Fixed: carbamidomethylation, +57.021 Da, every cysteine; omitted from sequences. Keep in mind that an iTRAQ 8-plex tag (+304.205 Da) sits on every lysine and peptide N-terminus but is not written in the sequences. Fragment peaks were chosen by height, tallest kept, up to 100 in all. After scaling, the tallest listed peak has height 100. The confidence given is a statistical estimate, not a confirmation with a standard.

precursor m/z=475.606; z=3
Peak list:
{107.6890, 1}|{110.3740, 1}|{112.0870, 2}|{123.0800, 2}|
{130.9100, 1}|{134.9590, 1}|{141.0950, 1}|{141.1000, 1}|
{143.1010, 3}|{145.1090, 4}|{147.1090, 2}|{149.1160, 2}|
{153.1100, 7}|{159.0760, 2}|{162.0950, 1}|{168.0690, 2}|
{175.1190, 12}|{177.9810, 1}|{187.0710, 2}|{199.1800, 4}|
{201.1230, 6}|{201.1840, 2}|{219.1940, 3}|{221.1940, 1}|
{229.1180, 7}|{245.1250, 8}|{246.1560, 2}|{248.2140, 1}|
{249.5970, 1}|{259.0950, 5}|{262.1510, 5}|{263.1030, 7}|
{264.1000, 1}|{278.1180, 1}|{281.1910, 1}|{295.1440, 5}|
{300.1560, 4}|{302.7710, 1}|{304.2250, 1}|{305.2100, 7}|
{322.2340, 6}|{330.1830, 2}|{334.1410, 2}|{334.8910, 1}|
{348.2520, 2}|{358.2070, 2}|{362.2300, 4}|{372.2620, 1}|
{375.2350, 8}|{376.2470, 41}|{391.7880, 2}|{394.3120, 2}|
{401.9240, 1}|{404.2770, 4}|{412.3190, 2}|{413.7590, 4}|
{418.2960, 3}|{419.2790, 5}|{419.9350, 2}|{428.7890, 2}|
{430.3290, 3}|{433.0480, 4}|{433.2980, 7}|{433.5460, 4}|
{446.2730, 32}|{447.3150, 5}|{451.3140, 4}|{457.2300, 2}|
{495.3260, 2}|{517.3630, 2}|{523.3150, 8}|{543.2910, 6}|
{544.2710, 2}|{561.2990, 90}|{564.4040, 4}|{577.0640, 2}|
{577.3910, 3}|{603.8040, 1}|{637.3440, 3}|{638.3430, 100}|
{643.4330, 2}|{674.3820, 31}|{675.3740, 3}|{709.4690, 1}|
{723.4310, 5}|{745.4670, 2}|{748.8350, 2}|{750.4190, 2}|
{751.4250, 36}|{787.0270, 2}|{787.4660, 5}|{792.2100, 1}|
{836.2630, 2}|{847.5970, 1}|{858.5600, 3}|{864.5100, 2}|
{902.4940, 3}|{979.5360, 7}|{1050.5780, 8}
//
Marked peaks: y1 +R 175.1190 | y2 +S 262.1510 | y3 +I 375.2350 | y4 +A 446.2730 | y5 +D 561.2990 | y6 +L 674.3820 | y7 +L 787.4660 | y8 +D 902.4940 | b1 +A 376.2470 | b2 +F 523.3150 | b3 +D 638.3430 | b4 +L 751.4250 | b5 +L 864.5100 | b6 +D 979.5360 | b7 +A 1050.5780 | y2-NH3 245.1250 | y3-NH3 358.2070 | y5-H2O 543.2910 | y5-NH3 544.2710 | a1 348.2520 | a2 495.3260 | a4 723.4310 | internal DA-CO 159.0760 | internal DA 187.0710 | internal IS 201.1230 | internal DL 229.1180 | internal FD 263.1030 | internal LDA 300.1560 | internal DLLD 457.2300 | immonium R-NH3 112.0870 | tag ion 305.2100
Likeliest peptide: AFDLLDAISR [very strong]
PTMs: only the fixed ones
Monoisotopic mass: 1423.7978 Da
Share of listed intensity explained: 73%
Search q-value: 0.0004
From protein: Uncharacterized protein (PHATRDRAFT_48245, B7G6H1)
Position in protein: 919-928
Organism: Phaeodactylum tricornutum
Observed mass: 1423.796 Da
Order not fixed by the main ion series: none

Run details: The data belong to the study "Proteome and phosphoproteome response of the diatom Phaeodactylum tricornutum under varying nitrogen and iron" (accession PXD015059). In terms of species, the sample is from Phaeodactylum tricornutum. Sample details: material: cells. Peptides were generated by digestion with trypsin. Data acquired on LTQ Orbitrap Velos.